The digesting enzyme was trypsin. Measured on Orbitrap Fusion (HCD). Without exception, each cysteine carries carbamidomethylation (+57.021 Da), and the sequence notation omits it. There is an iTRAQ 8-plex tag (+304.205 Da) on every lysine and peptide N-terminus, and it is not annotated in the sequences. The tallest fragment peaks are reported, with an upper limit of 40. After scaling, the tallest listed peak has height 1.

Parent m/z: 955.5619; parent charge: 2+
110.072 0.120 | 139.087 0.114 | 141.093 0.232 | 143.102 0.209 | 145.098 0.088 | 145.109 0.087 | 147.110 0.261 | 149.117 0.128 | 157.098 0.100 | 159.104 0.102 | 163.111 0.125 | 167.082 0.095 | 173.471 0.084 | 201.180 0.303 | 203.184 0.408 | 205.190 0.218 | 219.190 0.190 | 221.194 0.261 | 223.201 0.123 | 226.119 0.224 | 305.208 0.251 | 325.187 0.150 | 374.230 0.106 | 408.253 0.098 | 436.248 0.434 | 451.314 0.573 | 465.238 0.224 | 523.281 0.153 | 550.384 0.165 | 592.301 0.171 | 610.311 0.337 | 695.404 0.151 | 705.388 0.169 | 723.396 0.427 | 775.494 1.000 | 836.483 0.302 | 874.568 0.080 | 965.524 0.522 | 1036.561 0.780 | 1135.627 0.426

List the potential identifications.
MSSILEAVPQVK
ID confidence: high, 99%
Competing matches: none close

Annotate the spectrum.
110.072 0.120 unknown | 139.087 0.114 unknown | 141.093 0.232 unknown | 143.102 0.209 unknown | 145.098 0.088 unknown | 145.109 0.087 unknown | 147.110 0.261 unknown | 149.117 0.128 unknown | 157.098 0.100 unknown | 159.104 0.102 unknown | 163.111 0.125 unknown | 167.082 0.095 unknown | 173.471 0.084 unknown | 201.180 0.303 unknown | 203.184 0.408 unknown | 205.190 0.218 unknown | 219.190 0.190 unknown | 221.194 0.261 unknown | 223.201 0.123 unknown | 226.119 0.224 internal PQ | 305.208 0.251 cleaved tag | 325.187 0.150 internal VPQ | 374.230 0.106 unknown | 408.253 0.098 a1+ | 436.248 0.434 b1+ | 451.314 0.573 y1+ | 465.238 0.224 unknown | 523.281 0.153 b2+ | 550.384 0.165 y2+ | 592.301 0.171 b3-H2O+ | 610.311 0.337 b3+ | 695.404 0.151 a4+ | 705.388 0.169 b4-H2O+ | 723.396 0.427 b4+ | 775.494 1.000 y4+ | 836.483 0.302 b5+ | 874.568 0.080 y5+ | 965.524 0.522 b6+ | 1036.561 0.780 b7+ | 1135.627 0.426 b8+

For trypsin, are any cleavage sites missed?
Count: 0.

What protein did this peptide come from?
GMP reductase (GMPR, A0A5G2QD15), residues 113 to 124.

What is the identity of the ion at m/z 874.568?
m/z 874.568 corresponds to y5+, i.e. the last 5 residues (VPQVK), charge 1+.